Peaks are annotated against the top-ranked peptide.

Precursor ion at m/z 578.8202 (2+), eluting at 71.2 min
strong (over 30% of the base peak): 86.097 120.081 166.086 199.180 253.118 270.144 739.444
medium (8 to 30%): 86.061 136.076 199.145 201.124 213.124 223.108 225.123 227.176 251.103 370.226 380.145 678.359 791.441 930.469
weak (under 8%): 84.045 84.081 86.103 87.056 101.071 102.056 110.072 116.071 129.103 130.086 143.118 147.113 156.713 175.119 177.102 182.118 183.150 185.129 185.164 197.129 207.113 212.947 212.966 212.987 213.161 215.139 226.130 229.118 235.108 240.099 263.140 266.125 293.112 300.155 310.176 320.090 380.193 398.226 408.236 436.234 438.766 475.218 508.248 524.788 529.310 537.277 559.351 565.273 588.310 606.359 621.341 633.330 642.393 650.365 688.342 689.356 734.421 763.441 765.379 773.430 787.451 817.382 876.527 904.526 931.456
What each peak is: 166.086 -> y1, 253.118 -> y2, 688.342 -> y6, 817.382 -> y7, 930.469 -> y8, 227.176 -> b2, 606.359 -> b5, 734.421 -> b6, 791.441 -> b7, 904.526 -> b8, 235.108 -> y2-H2O, 773.430 -> b7-H2O, 199.180 -> a2, 763.441 -> a7, 876.527 -> a8, 201.124 -> int. IS, 266.125 -> int. HQ, 380.193 -> int. IEH, 436.234 -> int. HQGI, 508.248 -> int. IEHQ, 84.045 -> imm. E-H2O, 86.097 -> imm. L/I, 101.071 -> imm. Q, 102.056 -> imm. E, 110.072 -> imm. H, 120.081 -> imm. F
Proposed peptide: LLIEHQGISF, very high
Modifications: none | Molecular formula: C54H85N13O15 | Monoisotopic mass: 1155.6288 Da | Precursor mass error: -2.6 ppm | Explained intensity: 49% | Backbone bonds with an ion: 8 of 9 | Protein match: Medium-chain specific acyl-CoA dehydrogenase, mitochondrial (ACADM, Q3SZB4) | Protein positions: 312-321 | Organism: Bos taurus | Specificity: one end was not made by the enzyme | Residues whose order the peaks leave open: none

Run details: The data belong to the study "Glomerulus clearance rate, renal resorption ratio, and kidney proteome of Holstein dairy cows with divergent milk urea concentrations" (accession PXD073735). Organism(s): Bos taurus. Conditions of this sample: strain: German Holstein; material: kidney cortex and medulla; medium: total mixed ration, 15% crude protein. Proteolytic enzyme: trypsin. MS/MS acquired on Q Exactive HF.